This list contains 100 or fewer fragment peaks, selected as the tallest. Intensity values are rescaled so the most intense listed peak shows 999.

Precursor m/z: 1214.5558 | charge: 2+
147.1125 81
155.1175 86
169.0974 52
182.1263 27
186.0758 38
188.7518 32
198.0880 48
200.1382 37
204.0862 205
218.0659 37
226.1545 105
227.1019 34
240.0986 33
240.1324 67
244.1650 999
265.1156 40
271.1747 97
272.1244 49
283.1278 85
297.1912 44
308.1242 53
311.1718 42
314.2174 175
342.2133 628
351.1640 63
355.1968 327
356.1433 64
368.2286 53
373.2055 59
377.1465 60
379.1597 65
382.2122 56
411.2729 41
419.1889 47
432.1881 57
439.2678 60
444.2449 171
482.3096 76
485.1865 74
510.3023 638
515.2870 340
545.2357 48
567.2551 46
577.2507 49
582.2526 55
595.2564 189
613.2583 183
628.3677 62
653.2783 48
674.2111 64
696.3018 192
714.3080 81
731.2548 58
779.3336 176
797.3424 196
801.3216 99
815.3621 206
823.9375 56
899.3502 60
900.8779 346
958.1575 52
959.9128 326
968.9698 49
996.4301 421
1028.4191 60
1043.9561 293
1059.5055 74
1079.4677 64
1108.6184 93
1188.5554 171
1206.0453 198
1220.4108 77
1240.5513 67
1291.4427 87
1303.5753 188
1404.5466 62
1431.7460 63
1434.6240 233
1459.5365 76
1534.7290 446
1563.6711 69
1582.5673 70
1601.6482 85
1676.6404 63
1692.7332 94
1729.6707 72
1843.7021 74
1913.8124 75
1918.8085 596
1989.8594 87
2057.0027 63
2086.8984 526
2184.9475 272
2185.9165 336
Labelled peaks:
y1 +K 147.1125
y2 +P 244.1650
y3 +E 373.2055
y4 +A 444.2449
y5 +A 515.2870
y6 +L 628.3677
y10 1059.5055
y11 +E 1188.5554
y12 +D 1303.5753
y13 +M 1434.6240
y14 +E 1563.6711
y15 +E 1692.7332
y17 +PE 1918.8085
y17^2 959.9128
y18 +A 1989.8594
y19 +P 2086.8984
y19^2 1043.9561
y20^2 +A 1079.4677
b2 +KA 200.1382
b3 +A 271.1747
b4 +A 342.2133
b5 +P 439.2678
b6 +A 510.3023
b12 1240.5513
b15 +ECE 1601.6482
b15^2 801.3216
b16 +Q 1729.6707
b17^2 +A 900.8779
b18 +L 1913.8124
b21 +AAE 2184.9475
y2-H2O 226.1545
y3-H2O 355.1968
b2-H2O 182.1263
a4 314.2174
a5 411.2729
a6 482.3096
precursor-NH3^2 1206.0453
internal AP 169.0974
internal PE 227.1019
internal AAP 240.1324
internal AAE 272.1244
internal AAAP 311.1718
internal PEE 356.1433
internal PEEE 485.1865
internal PAPEEE 653.2783
internal PEEEMD 731.2548
Plausible peptides:
- KAAAPAPEEEMDECEQALAAEPK (confidence 0.99)
Calculated monoisotopic mass: 2427.0934 Da
Intensity explained: 64%
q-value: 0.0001
Order not shown by the fragments: K1-A2, P7-E8, C14-E15

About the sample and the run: This sample is of Rattus norvegicus origin. The sample: material: beta cell line (insulinoma cells); extract: anti-FLAG co-immunoprecipitate, on-bead tryptic digest. Proteolysis was carried out with trypsin. Spectra from Q Exactive, fragmentation method HCD.